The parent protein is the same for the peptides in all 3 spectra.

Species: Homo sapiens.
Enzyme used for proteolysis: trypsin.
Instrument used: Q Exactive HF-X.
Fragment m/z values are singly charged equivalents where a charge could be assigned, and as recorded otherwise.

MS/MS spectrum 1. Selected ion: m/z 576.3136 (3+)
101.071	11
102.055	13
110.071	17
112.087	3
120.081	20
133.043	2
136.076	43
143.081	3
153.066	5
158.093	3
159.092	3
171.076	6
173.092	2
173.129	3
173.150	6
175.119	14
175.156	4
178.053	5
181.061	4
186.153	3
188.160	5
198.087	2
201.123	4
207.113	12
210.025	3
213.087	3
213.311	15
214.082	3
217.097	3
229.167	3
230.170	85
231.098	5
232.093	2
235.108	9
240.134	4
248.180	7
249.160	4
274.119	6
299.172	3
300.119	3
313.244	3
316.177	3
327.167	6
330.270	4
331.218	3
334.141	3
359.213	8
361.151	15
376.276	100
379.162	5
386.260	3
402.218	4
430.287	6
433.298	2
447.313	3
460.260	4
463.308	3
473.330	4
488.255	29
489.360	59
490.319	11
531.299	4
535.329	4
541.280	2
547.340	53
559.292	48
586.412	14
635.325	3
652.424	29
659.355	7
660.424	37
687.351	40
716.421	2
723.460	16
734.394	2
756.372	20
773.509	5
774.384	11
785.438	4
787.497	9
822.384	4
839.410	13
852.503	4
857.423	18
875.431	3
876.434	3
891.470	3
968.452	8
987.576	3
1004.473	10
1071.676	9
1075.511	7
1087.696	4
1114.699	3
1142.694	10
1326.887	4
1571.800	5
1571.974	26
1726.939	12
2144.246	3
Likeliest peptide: [+229.1629]-EEAQSTEAYLK[+229.1629] (0.99)
Annotated peaks: 101.071 (immonium Q) | 102.055 (immonium E) | 136.076 (immonium Y) | 207.113 (int. AY-CO) | 213.087 (int. TE-H2O) | 230.170 (intact tag) | 231.098 (int. TE) | 235.108 (int. AY) | 331.218 (a1) | 359.213 (b1) | 376.276 (y1) | 460.260 (a2) | 488.255 (b2) | 489.360 (y2) | 531.299 (a3) | 541.280 (b3-H2O) | 559.292 (b3) | 652.424 (y3) | 659.355 (a4) | 687.351 (b4) | 723.460 (y4) | 756.372 (b5-H2O) | 774.384 (b5) | 852.503 (y5) | 857.423 (b6-H2O) | 875.431 (b6) | 876.434 (b6 M+1) | 1004.473 (b7) | 1075.511 (b8)

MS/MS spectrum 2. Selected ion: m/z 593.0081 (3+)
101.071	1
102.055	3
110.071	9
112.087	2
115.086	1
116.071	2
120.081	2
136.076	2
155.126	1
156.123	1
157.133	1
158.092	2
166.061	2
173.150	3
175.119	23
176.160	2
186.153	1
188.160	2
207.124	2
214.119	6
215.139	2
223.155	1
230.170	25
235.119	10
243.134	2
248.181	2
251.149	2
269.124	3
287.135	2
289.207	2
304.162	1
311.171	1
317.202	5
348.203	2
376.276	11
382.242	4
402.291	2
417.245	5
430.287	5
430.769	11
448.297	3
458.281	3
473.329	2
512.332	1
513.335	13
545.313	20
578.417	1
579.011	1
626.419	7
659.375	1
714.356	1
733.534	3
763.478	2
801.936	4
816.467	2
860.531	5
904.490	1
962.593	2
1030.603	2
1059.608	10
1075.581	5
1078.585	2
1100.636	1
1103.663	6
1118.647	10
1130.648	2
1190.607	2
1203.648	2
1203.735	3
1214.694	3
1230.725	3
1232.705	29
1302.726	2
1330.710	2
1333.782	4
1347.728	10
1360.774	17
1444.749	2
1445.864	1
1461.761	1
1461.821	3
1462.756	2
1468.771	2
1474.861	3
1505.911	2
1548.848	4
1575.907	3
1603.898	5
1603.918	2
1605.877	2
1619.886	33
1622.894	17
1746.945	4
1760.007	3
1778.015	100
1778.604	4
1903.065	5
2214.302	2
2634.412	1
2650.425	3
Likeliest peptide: [+229.1629]-SLN[+0.9840]ESK[+229.1629]IEIER (0.99)
Annotated peaks: 102.055 (immonium E) | 112.087 (immonium R-NH3) | 158.092 (y1-NH3) | 175.119 (y1) | 230.170 (intact tag) | 287.135 (y2-NH3) | 289.207 (a1) | 304.162 (y2) | 317.202 (b1) | 402.291 (a2) | 417.245 (y3) | 430.287 (b2) | 545.313 (b3) | 659.375 (y5) | 1100.636 (b6-H2O) | 1103.663 (y7) | 1118.647 (b6) | 1214.694 (b7-NH3) | 1232.705 (y8) | 1330.710 (y9-NH3) | 1347.728 (y9) | 1360.774 (b8)

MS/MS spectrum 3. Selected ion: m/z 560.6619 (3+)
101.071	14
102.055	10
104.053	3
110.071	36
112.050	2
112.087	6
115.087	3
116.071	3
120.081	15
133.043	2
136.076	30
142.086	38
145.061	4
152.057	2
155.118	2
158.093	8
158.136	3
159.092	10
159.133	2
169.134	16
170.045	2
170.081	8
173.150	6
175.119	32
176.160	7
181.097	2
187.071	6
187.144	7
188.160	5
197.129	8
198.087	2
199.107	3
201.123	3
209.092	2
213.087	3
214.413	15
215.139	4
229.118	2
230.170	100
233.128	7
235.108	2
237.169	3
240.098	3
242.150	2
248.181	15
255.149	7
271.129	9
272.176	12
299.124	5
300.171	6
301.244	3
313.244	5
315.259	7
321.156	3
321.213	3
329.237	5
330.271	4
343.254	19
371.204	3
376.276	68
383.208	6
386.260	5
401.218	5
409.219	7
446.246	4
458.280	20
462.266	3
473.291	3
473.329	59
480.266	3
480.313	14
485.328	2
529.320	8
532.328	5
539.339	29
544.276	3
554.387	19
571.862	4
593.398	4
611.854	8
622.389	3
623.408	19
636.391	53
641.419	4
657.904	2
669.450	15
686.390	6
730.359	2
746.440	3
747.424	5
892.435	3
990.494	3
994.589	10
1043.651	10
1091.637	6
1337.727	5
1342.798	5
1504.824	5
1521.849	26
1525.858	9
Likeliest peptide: [+229.1629]-LDLDK[+229.1629]VEAYR (0.99)
Annotated peaks: 102.055 (immonium E) | 112.087 (immonium R-NH3) | 136.076 (immonium Y) | 158.093 (y1-NH3) | 175.119 (y1) | 230.170 (intact tag) | 315.259 (a1) | 321.156 (y2-NH3) | 343.254 (b1) | 409.219 (y3) | 458.280 (b2) | 571.862 (b6 2+) | 611.854 (y8 2+) | 636.391 (b7 2+) | 686.390 (b4) | 994.589 (y6) | 1043.651 (b5) | 1337.727 (y9) | 1342.798 (b8)

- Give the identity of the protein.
  Desmoplakin (DSP, P15924).